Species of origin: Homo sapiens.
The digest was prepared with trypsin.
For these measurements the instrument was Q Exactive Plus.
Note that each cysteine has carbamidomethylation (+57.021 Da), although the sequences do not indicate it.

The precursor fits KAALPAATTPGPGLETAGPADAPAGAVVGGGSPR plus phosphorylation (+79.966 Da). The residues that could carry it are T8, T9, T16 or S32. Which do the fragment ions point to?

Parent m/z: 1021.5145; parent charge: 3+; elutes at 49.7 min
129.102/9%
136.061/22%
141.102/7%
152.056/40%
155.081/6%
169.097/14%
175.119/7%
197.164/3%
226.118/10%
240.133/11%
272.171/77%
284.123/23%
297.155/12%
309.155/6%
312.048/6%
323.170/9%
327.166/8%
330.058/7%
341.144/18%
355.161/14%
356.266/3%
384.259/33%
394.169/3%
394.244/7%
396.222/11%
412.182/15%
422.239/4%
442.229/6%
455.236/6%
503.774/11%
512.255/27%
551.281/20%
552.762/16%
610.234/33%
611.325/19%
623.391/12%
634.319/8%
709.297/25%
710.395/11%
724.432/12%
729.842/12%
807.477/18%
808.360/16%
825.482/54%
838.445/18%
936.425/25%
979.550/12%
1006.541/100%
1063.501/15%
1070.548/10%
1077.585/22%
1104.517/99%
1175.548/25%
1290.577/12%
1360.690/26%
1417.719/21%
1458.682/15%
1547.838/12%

Evidence: y6 at 610.234, y10 at 936.425 and y12 at 1104.517. Fits S32. Does not fit T16. y6 at 610.234, b9 at 825.482 and y12 at 1104.517 can be matched with the modification on S32, but not with it on T9. Ion evidence (y6 at 610.234, b9 at 825.482 and y12 at 1104.517) fits S32, not T8. The modification is located at S32, i.e. KAALPAATTPGPGLETAGPADAPAGAVVGGGS[Phospho]PR.

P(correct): 99%
Marked peaks: y1 175.119; y2 272.171; y6 610.234; y7 709.297; y8 808.360; y10 936.425; y12 1104.517; y12^2 552.762; y13 1175.548; y14 1290.577; y16 1458.682; y16^2 729.842; b4 384.259; b7 623.391; b8 724.432; b9 825.482; b11 979.550; b17 1547.838; y5-H3PO4 455.236; y6-H3PO4 512.255; y7-H3PO4 611.325; y8-H3PO4 710.395; y10-H3PO4 838.445; y12-H3PO4 1006.541; y12-H3PO4^2 503.774; y13-H3PO4 1077.585; y16-H3PO4 1360.690; y17-H3PO4 1417.719; y25-H3PO4^2 1070.548; b9-H2O 807.477; a4 356.266; int(PA-CO) 141.102; int(PG) 155.081; int(PA) 169.097; int(AGP) 226.118; int(PAA) 240.133; int(PAD) 284.123; int(AGPA) 297.155; int(PGPG) 309.155; int(TAGP) 327.166; int(GPAD) 341.144; int(PADA) 355.161; int(PAGAV) 396.222; int(PGPGL) 422.239; int(PAATT) 442.229; int(PGPGLE) 551.281